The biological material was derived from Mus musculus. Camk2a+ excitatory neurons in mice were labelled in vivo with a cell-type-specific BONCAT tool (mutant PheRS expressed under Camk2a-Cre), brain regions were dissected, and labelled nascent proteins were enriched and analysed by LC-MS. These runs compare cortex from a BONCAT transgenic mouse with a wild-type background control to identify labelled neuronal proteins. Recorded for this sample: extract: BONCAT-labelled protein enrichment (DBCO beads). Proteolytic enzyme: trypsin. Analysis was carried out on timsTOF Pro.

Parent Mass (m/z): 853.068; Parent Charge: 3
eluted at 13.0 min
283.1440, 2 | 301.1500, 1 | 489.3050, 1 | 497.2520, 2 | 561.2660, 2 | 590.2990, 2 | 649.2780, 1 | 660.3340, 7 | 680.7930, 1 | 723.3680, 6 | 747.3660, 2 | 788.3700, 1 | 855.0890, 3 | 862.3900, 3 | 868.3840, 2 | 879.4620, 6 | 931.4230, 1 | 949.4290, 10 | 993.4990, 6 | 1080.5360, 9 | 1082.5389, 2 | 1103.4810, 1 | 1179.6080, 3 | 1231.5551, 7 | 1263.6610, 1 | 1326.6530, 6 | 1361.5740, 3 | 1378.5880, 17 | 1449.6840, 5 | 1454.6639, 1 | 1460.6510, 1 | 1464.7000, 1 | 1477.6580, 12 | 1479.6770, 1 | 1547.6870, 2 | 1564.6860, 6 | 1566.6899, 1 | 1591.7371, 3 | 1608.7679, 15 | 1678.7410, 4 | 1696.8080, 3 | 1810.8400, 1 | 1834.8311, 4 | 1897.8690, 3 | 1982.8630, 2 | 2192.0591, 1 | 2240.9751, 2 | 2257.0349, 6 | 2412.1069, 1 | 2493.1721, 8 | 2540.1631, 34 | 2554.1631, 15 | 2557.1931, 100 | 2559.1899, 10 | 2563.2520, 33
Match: DGKPYVSDSPGQM(ox)VSNGVM(ox)STAAVK [secure]
From protein: BTB/POZ domain-containing protein 8 (Btbd8, D3YUB6) | Position in protein: 748-772 | Protein's organism: Mus musculus | Observed mass: 2556.182 Da | Residues the ladder does not order: D1-K3, P4-Y5, P10-G11, M19-S20, T21-A22, A23-K25
Explained peaks: 283.1440 is b3-H2O; 301.1500 is b3; 489.3050 is y5; 497.2520 is y10^2; 561.2660 is b5; 590.2990 is y12^2; 649.2780 is internal-PYVSDS; 660.3340 is b6; 680.7930 is b13-H2O^2; 723.3680 is y7; 747.3660 is b7; 862.3900 is b8; 868.3840 is b17^2; 879.4620 is y9; 931.4230 is b9-H2O; 949.4290 is b9; 993.4990 is y10; 1080.5360 is y11; 1103.4810 is b11; 1179.6080 is y12; 1231.5551 is b12; 1326.6530 is y13; 1361.5740 is b13-NH3; 1378.5880 is b13; 1460.6510 is b14-NH3; 1477.6580 is b14; 1547.6870 is b15-NH3; 1564.6860 is b15; 1591.7371 is y16-NH3; 1608.7679 is y16; 1678.7410 is b16; 1810.8400 is y18; 1834.8311 is b18; 1897.8690 is y19; 2240.9751 is b22; 2257.0349 is y22; 2557.1931 is prec